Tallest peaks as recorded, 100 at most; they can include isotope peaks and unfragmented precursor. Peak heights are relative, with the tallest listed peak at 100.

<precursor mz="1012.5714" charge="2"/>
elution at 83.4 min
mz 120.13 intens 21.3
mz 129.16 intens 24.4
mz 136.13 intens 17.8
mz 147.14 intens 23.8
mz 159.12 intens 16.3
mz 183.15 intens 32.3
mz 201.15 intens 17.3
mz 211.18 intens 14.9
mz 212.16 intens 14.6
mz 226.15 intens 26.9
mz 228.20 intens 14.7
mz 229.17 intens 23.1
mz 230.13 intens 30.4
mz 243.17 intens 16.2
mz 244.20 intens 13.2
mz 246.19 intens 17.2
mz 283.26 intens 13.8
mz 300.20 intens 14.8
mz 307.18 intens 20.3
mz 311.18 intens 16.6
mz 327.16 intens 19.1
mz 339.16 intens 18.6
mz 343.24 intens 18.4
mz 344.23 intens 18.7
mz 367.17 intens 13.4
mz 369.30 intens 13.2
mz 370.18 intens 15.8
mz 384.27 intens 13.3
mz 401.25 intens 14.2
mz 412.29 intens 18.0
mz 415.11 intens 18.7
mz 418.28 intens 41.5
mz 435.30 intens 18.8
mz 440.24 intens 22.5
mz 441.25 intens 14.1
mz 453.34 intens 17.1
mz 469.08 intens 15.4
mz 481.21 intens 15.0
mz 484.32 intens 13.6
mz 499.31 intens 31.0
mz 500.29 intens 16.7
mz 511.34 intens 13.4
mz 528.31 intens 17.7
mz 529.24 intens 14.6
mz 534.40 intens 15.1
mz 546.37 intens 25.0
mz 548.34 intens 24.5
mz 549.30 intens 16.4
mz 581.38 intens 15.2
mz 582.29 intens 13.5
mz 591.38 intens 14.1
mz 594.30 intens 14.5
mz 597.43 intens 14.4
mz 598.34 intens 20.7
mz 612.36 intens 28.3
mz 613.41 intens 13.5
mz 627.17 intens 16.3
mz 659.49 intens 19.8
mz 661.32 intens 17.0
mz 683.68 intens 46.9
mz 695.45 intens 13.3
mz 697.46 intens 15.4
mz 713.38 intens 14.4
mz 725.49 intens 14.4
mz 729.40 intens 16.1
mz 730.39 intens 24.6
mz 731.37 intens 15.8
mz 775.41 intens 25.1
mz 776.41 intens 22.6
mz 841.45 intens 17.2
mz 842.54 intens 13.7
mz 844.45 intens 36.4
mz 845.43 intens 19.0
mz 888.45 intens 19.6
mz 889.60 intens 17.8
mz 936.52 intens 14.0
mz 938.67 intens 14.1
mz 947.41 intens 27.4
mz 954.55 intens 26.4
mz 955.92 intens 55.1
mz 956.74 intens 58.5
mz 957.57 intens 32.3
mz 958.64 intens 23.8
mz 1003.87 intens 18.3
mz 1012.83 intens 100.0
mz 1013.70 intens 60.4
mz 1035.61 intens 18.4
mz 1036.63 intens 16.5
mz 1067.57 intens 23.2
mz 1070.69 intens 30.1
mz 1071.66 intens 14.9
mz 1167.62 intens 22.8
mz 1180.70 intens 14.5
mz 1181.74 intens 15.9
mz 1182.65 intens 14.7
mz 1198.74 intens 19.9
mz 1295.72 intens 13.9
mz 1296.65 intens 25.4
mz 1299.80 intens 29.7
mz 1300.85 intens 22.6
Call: IPGATGDLTQLLNAIQTAVK (prob. 0.99)
Error: -1.5 ppm; Backbone bonds with an ion: 15 of 19; Taxon: Exaiptasia diaphana; Precursor neutral mass: 2023.128 Da
Peak labels: 129.16 [y1-H2O+]; 147.14 [y1+]; 183.15 [a2+]; 211.18 [b2+]; 228.20 [y2-H2O+]; 246.19 [y2+]; 300.20 [y3-NH3+]; 311.18 [a4+]; 339.16 [b4+]; 401.25 [y4-NH3+]; 418.28 [y4+]; 440.24 [b5+]; 546.37 [y5+]; 594.30 [b7-H2O+]; 612.36 [b7+]; 613.41 [b7+ isotope]; 659.49 [y6+]; 697.46 [a8+]; 725.49 [b8+]; 730.39 [y7+]; 844.45 [y8+]; 845.43 [y8+ isotope]; 936.52 [b10-H2O+]; 954.55 [b10+]; 1003.87 [prec-H2O++]; 1067.57 [b11+]; 1070.69 [y10+]; 1071.66 [y10+ isotope]; 1180.70 [b12+]; 1181.74 [y11-NH3+]; 1182.65 [y11-NH3+ isotope]; 1198.74 [y11+]; 1299.80 [y12+]; 1300.85 [y12+ isotope]

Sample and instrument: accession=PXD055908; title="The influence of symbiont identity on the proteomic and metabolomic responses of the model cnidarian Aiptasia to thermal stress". The biological source of the sample is Exaiptasia diaphana. Sample details: material: host tissue fraction (symbionts removed). Cleaved with trypsin. Peptides were fragmented with HCD and the spectra were recorded on Orbitrap Fusion Lumos. Low-resolution MS/MS; allow 0.5 m/z on fragment masses.